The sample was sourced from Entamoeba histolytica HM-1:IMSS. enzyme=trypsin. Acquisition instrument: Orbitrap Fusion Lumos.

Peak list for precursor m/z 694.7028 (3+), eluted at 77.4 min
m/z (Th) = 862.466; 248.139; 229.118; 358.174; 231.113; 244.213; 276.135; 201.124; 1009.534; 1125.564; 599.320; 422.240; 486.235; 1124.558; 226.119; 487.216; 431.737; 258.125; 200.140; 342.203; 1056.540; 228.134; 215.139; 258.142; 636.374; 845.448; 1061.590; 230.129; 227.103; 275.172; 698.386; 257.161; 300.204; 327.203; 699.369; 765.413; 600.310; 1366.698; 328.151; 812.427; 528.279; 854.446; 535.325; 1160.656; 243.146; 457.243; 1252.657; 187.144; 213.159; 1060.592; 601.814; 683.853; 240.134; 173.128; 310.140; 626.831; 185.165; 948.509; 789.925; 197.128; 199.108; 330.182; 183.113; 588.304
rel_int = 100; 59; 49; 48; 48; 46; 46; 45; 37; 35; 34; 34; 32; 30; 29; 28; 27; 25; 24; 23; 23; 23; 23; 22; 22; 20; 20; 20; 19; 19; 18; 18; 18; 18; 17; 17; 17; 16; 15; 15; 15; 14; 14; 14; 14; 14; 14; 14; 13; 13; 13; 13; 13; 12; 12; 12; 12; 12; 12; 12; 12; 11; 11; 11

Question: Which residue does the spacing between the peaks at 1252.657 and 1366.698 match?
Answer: Subtraction gives 114.041, which matches the residue mass of asparagine (N) (114.043).

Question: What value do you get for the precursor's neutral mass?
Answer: Mass (neutral) 2081.087 Da, computed as (m/z − 1.00728) × 3.

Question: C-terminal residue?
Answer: K = lysine.

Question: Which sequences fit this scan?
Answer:
#1 QFVELVNKDFPETLFQK, 99%

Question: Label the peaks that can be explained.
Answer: int LV-CO 185.165, int TL-CO 187.144, int TL-H2O 197.128, int PE-CO 199.108, int VE-CO 201.124, int LV 213.159, int TL 215.139, int PE 227.103, int VE 229.118, int NK 243.146, a(2) 248.139, y(2)-H2O 257.161, b(2)-H2O 258.125, y(2)-NH3 258.142, y(2) 275.172, b(2) 276.135, int PET-H2O 310.140, int LVN 327.203, int PET 328.151, int VEL 342.203, b(3)-NH3 358.174, y(3) 422.240, y(7)^2 431.737, int VNKD 457.243, b(4)-H2O 486.235, b(4)-NH3 487.216, b(9)-H2O^2 528.279, y(4) 535.325, int PETLF 588.304, b(5)-H2O 599.320, b(10)-H2O^2 601.814, y(10)^2 626.831, y(5) 636.374, y(11)^2 683.853, b(6)-H2O 698.386, b(6)-NH3 699.369, y(6) 765.413, y(13)^2 789.925, b(7)-H2O 812.427, y(14)^2 854.446, y(7) 862.466, y(8) 1009.534, b(9)-NH3 1056.540, y(9) 1124.558, y(9) iso1 1125.564, y(10) 1252.657, y(11) 1366.698

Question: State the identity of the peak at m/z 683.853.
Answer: What appears at m/z 683.853 is y(11)^2, namely the last 11 residues (NKDFPETLFQK), charge 2+.

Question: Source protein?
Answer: Glycosyltransferase, putative (EHI_085980, C4M353), residues 159 to 175.

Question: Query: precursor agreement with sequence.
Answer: Since the calculated m/z is 694.7017, the error works out to +1.5 ppm.

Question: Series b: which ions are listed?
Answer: b2.